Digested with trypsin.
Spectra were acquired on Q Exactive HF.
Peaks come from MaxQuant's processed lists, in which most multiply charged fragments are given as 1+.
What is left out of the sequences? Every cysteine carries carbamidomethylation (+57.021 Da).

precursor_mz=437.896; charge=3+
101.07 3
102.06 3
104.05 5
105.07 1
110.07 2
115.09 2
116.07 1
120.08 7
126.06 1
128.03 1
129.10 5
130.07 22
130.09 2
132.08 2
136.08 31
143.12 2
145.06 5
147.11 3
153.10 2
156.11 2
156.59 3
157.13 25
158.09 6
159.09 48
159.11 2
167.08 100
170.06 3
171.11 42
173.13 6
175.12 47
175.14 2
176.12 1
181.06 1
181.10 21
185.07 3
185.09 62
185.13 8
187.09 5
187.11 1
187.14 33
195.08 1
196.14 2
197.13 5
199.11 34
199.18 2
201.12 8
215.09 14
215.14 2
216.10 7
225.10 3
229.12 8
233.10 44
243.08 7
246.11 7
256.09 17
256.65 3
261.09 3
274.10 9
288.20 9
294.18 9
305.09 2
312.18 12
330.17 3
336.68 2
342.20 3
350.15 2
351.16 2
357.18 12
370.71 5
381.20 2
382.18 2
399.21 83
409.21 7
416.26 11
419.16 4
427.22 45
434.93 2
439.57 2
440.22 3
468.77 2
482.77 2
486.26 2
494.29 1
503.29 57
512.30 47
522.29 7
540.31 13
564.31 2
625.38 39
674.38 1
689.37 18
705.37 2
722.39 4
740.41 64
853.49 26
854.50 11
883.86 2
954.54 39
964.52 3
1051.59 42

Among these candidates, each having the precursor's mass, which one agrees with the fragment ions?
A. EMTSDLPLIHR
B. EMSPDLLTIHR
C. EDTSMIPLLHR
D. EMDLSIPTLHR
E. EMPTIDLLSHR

The answer is E. Series b and y, matched ions: 5 for A, 5 for B, 3 for C, 5 for D and 13 for E.

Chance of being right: 99%
Matched peaks:
y(1) 175.12
y(2) 312.18
y(2)²⁺ 156.59
y(3) 399.21
y(4) 512.30
y(4)²⁺ 256.65
y(5) 625.38
y(6) 740.41
y(6)²⁺ 370.71
y(7) 853.49
y(8) 954.54
y(9) 1051.59
b(2) 261.09
y(1)-NH3 158.09
y(3)-H2O 381.20
y(3)-NH3 382.18
y(8)-H2O²⁺ 468.77
b(2)-H2O 243.08
a(1) 102.06
a(2) 233.10
int(TID) 330.17
int(IDL) 342.20
int(PTID) 427.22
int(PTIDL) 540.31
imm M 104.05
imm H 110.07